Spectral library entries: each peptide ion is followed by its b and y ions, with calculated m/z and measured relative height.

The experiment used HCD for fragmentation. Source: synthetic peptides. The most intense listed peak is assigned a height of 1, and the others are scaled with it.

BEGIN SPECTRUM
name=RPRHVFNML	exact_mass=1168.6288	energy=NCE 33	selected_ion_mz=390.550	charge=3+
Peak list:
132.102, 0.622 [y1]; 254.161, 0.044 [b2]; 263.142, 0.028 [y2]; 274.164, 0.068 [b4^2+]; 323.698, 0.101 [b5^2+]; 397.233, 0.205 [b6^2+]; 454.254, 1.000 [b7^2+]; 907.501, 0.028 [b7]
END SPECTRUM

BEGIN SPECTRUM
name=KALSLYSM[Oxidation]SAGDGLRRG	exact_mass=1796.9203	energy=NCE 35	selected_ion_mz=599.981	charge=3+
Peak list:
200.139, 0.280 [b2]; 232.140, 0.142 [y2]; 279.677, 0.995 [y5^2+]; 313.223, 0.220 [b3]; 365.701, 0.048 [y7^2+]; 400.255, 0.055 [b4]; 401.220, 0.175 [y8^2+]; 444.736, 0.148 [y9^2+]; 513.340, 0.100 [b5]; 558.347, 1.000 [y5];
561.770, 0.143 [y11^2+]; 643.301, 0.249 [y12^2+]; 673.374, 0.084 [y6]; 676.403, 0.058 [b6]; 699.843, 0.238 [y13^2+]; 730.395, 0.055 [y7]; 743.359, 0.425 [y14^2+]; 799.901, 0.331 [y15^2+]; 835.420, 0.353 [y16^2+]; 888.465, 0.050 [y9]
END SPECTRUM

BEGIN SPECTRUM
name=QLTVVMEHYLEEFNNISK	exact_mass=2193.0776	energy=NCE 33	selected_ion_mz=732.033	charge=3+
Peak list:
147.113, 0.249 [y1]; 234.145, 1.000 [y2]; 242.150, 0.389 [b2]; 343.198, 0.136 [b3]; 347.229, 0.197 [y3]; 442.266, 0.020 [b4]; 469.742, 0.006 [b8^2+]; 575.315, 0.231 [y5]; 697.341, 0.598 [y11^2+]; 722.383, 0.307 [y6];
761.862, 0.102 [y12^2+]; 827.383, 0.325 [y13^2+]; 851.426, 0.344 [y7]; 876.917, 0.539 [y14^2+]; 926.451, 0.126 [y15^2+]; 976.975, 0.311 [y16^2+]; 980.468, 0.475 [y8]; 1024.493, 0.021 [b17^2+]; 1033.517, 0.036 [y17^2+]; 1093.552, 0.516 [y9];
1256.616, 0.366 [y10]; 1393.675, 0.111 [y11]; 1522.717, 0.037 [y12]; 1653.758, 0.019 [y13]
END SPECTRUM

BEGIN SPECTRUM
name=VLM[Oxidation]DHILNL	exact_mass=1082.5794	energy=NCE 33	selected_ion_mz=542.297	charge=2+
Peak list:
132.102, 0.474 [y1]; 213.160, 0.464 [b2]; 246.145, 0.509 [y2]; 306.644, 0.095 [b5^2+]; 359.229, 0.040 [y3]; 360.195, 0.048 [b3]; 363.186, 0.108 [b6^2+]; 476.750, 0.049 [b8^2+]; 609.372, 0.112 [y5]; 612.281, 0.962 [b5];
724.399, 0.072 [y6]; 725.365, 1.000 [b6]; 838.449, 0.610 [b7]; 871.434, 0.462 [y7]; 952.492, 0.384 [b8]; 984.518, 0.252 [y8]
END SPECTRUM

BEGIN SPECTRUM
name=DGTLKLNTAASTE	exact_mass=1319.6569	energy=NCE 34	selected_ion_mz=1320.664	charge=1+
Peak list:
249.108, 0.035 [y2]; 274.103, 0.829 [b3]; 387.187, 0.352 [b4]; 407.177, 0.021 [y4]; 515.282, 0.222 [b5]; 579.262, 0.024 [y6]; 628.366, 1.000 [b6]; 742.409, 0.352 [b7]; 806.389, 0.045 [y8]; 843.457, 0.169 [b8];
914.494, 0.169 [b9]; 934.484, 0.189 [y9]; 985.531, 0.175 [b10]; 1047.568, 0.035 [y10]; 1072.563, 0.073 [b11]; 1173.611, 0.046 [b12]; 1205.637, 0.074 [y12]
END SPECTRUM

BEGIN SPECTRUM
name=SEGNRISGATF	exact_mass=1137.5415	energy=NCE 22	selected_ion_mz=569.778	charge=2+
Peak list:
166.086, 0.511 [y1]; 217.082, 0.246 [b2]; 267.134, 0.953 [y2]; 274.103, 0.022 [b3]; 338.171, 0.036 [y3]; 372.685, 0.005 [b7^2+]; 388.146, 0.014 [b4]; 395.193, 0.058 [y4]; 401.196, 0.013 [b8^2+]; 436.715, 0.202 [b9^2+];
461.741, 0.059 [y9^2+]; 482.225, 0.145 [y5]; 487.239, 1.000 [b10^2+]; 526.262, 0.019 [y10^2+]; 544.247, 0.087 [b5]; 595.309, 0.046 [y6]; 657.331, 0.300 [b6]; 744.363, 0.220 [b7]; 751.410, 0.025 [y7]; 801.385, 0.093 [b8];
865.453, 0.027 [y8]; 872.422, 0.989 [b9]; 922.474, 0.329 [y9]; 973.470, 0.523 [b10]
END SPECTRUM

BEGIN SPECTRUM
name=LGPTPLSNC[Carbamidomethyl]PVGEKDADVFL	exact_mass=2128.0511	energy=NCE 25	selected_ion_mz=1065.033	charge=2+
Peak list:
171.113, 0.285 [b2]; 268.166, 0.151 [b3]; 279.170, 0.486 [y2]; 369.213, 0.543 [b4]; 378.239, 0.047 [y3]; 466.266, 0.171 [b5]; 564.303, 0.036 [y5]; 579.350, 0.482 [b6]; 666.382, 0.155 [b7]; 679.330, 0.031 [y6];
780.425, 0.141 [b8]; 783.385, 0.150 [b15^2+]; 807.425, 0.292 [y7]; 818.904, 0.288 [b16^2+]; 832.403, 0.074 [y15^2+]; 876.417, 0.917 [b17^2+]; 880.930, 1.000 [y16^2+]; 925.951, 0.660 [b18^2+]; 936.467, 0.081 [y8]; 940.456, 0.461 [b9];
979.980, 0.667 [y18^2+]; 993.489, 0.510 [y9]; 999.485, 0.436 [b19^2+]; 1008.491, 0.334 [y19^2+]; 1037.508, 0.050 [b10]; 1092.557, 0.059 [y10]; 1136.577, 0.555 [b11]; 1189.610, 0.558 [y11]; 1322.641, 0.289 [b13]; 1349.641, 0.212 [y12];
1450.736, 0.071 [b14]; 1463.683, 0.178 [y13]; 1550.716, 0.329 [y14]; 1565.763, 0.060 [b15]; 1636.800, 0.046 [b16]; 1663.800, 0.043 [y15]; 1751.827, 0.038 [b17]; 1760.852, 0.511 [y16]; 1850.895, 0.051 [b18]; 1861.900, 0.023 [y17]
END SPECTRUM

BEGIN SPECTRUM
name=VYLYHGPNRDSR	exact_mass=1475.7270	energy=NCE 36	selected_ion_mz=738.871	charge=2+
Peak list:
175.119, 0.160 [y1]; 262.151, 1.000 [y2]; 263.139, 0.395 [b2]; 376.223, 0.170 [b3]; 469.731, 0.039 [y8^2+]; 733.367, 0.038 [b6]; 938.455, 0.041 [y8]; 1215.591, 0.444 [b10]
END SPECTRUM

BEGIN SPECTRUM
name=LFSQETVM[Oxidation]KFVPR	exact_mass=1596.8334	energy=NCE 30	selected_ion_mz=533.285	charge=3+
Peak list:
175.119, 0.055 [y1]; 261.160, 0.202 [b2]; 272.172, 0.213 [y2]; 323.705, 0.006 [y5^2+]; 348.192, 0.020 [b3]; 371.240, 0.112 [y3]; 397.223, 0.063 [y6^2+]; 446.757, 0.026 [y7^2+]; 476.250, 0.006 [b4]; 497.281, 0.079 [y8^2+];
518.309, 0.129 [y4]; 561.802, 0.112 [y9^2+]; 605.293, 0.006 [b5]; 625.832, 0.085 [y10^2+]; 646.404, 0.104 [y5]; 669.348, 1.000 [y11^2+]; 742.882, 0.271 [y12^2+]; 793.439, 0.096 [y6]; 892.507, 0.051 [y7]; 993.555, 0.074 [y8];
1122.598, 0.073 [y9]
END SPECTRUM

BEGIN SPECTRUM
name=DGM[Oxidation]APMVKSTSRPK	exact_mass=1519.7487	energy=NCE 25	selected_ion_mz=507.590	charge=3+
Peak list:
147.113, 0.014 [y1]; 173.056, 0.060 [b2]; 244.166, 0.017 [y2]; 320.091, 0.252 [b3]; 338.193, 0.032 [y6^2+]; 391.128, 0.078 [b4]; 402.240, 0.108 [y7^2+]; 451.775, 0.037 [y8^2+]; 487.299, 0.047 [y4]; 517.295, 0.047 [y9^2+];
565.821, 0.866 [y10^2+]; 588.346, 0.036 [y5]; 601.340, 1.000 [y11^2+]; 619.221, 0.020 [b6]; 639.302, 0.010 [b12^2+]; 674.857, 0.244 [y12^2+]; 703.368, 0.030 [y13^2+]; 718.290, 0.031 [b7]; 803.473, 0.027 [y7]; 902.542, 0.007 [y8]
END SPECTRUM

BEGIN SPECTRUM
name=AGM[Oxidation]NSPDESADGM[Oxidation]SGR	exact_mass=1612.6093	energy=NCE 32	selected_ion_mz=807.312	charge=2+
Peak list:
276.101, 0.184 [b3]; 319.172, 0.095 [y3]; 390.144, 0.079 [b4]; 477.176, 0.222 [b5]; 523.229, 0.268 [y5]; 569.227, 0.110 [y11^2+]; 638.256, 0.113 [y6]; 709.293, 0.107 [y7]; 796.325, 0.285 [y8]; 925.368, 0.153 [y9];
1040.395, 0.084 [y10]; 1137.448, 1.000 [y11]; 1224.480, 0.159 [y12]; 1338.523, 0.128 [y13]
END SPECTRUM

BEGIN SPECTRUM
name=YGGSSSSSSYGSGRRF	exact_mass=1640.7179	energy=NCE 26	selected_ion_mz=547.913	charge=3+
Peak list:
166.086, 0.001 [y1]; 221.092, 0.206 [b2]; 278.114, 0.059 [b3]; 322.187, 0.002 [y2]; 340.185, 0.001 [y6^2+]; 365.146, 0.030 [b4]; 421.717, 0.002 [y7^2+]; 452.178, 0.006 [b5]; 465.233, 0.011 [y8^2+]; 508.749, 0.031 [y9^2+];
539.210, 0.003 [b6]; 552.265, 0.090 [y10^2+]; 595.781, 0.178 [y11^2+]; 639.297, 0.274 [y12^2+]; 682.813, 0.157 [y13^2+]; 711.324, 0.649 [y14^2+]; 739.835, 1.000 [y15^2+]
END SPECTRUM

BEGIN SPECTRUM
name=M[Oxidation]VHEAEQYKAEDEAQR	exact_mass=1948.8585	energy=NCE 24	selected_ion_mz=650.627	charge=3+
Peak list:
175.119, 0.071 [y1]; 247.111, 0.197 [b2]; 303.178, 0.020 [y2]; 374.215, 0.128 [y3]; 384.170, 0.186 [b3]; 409.686, 0.035 [y7^2+]; 421.179, 0.068 [b7^2+]; 473.733, 0.198 [y8^2+]; 502.711, 0.037 [b8^2+]; 503.257, 0.355 [y4];
513.213, 0.102 [b4]; 555.265, 0.108 [y9^2+]; 566.758, 0.079 [b9^2+]; 584.250, 0.043 [b5]; 602.277, 0.290 [b10^2+]; 618.284, 0.285 [y5]; 619.294, 0.183 [y10^2+]; 666.798, 0.197 [b11^2+]; 683.815, 0.087 [y11^2+]; 713.292, 0.167 [b6];
719.334, 0.270 [y12^2+]; 724.312, 0.394 [b12^2+]; 747.327, 0.340 [y6]; 783.855, 0.461 [y13^2+]; 788.833, 0.060 [b13^2+]; 818.364, 0.811 [y7]; 824.351, 0.028 [b14^2+]; 841.351, 0.250 [b7]; 852.385, 1.000 [y14^2+]; 888.381, 0.070 [b15^2+];
901.919, 0.059 [y15^2+]; 946.459, 0.136 [y8]; 1004.414, 0.346 [b8]; 1109.522, 0.036 [y9]; 1132.509, 0.027 [b9]
END SPECTRUM

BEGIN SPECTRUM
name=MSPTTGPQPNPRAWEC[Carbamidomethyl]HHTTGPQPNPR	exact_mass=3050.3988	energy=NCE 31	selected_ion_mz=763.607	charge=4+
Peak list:
175.119, 0.073 [y1]; 219.080, 0.204 [b2]; 417.180, 0.031 [b4]; 483.267, 0.105 [y4]; 552.781, 0.288 [y10^2+]; 621.310, 0.051 [y11^2+]; 701.326, 0.104 [y12^2+]; 708.379, 0.147 [y6]; 751.356, 0.256 [y19^3+]; 763.009, 0.591 [b20^3+];
765.400, 0.203 [y7]; 826.393, 0.556 [y21^3+]; 845.400, 0.875 [y22^3+]; 866.448, 0.332 [y8]; 879.083, 1.000 [y23^3+]; 912.765, 0.652 [y24^3+]; 927.419, 0.042 [b25^3+]; 945.116, 0.478 [y25^3+]; 967.496, 0.362 [y9]; 974.127, 0.089 [y26^3+];
1011.456, 0.080 [b10]; 1104.554, 0.085 [y10]; 1126.530, 0.165 [y19^2+]; 1239.086, 0.057 [y21^2+]
END SPECTRUM